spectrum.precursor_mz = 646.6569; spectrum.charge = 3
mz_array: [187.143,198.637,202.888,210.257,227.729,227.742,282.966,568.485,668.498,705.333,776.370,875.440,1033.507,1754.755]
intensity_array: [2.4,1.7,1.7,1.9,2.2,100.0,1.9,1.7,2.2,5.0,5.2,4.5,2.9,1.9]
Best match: MQSVAAFAVSAVASQWER
Posterior probability: 60%
Alternative assignments: none
Fragment annotation: y5 705.333; y6 776.370; y7 875.440; y9 1033.507

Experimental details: The protease here was trypsin. Ions fragmented via HCD.